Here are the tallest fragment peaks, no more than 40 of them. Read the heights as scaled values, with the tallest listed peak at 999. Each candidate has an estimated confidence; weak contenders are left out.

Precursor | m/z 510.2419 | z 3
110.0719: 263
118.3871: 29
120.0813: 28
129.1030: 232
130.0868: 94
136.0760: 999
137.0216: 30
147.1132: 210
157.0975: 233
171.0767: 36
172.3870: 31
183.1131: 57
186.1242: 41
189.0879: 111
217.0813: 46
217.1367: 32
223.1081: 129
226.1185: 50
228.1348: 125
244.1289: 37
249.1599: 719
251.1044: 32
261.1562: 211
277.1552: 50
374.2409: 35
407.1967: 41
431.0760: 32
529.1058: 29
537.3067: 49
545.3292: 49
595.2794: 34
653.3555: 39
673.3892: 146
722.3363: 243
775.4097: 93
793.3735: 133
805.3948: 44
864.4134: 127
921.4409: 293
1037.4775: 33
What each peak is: imm(Y) 136.08; a2 249.16; imm(H) 110.07; y1-H2O 129.10; y2 261.16; y1 147.11; int. IN 228.13; int. SE-CO 189.09; y1-NH3 130.09; y6 775.41; b2 277.16; y4 537.31; int. SE 217.08; y2-NH3 244.13; y3 374.24
Possible peptides:
* YISENM(ox)THYINK (very strong, 99%)
Modifications: oxidation on M6 | Chemical formula: C67H101N17O22S | Precursor error: +0.7 ppm | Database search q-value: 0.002

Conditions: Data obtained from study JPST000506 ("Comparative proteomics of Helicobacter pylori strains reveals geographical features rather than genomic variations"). The peptides come from proteins digested with trypsin.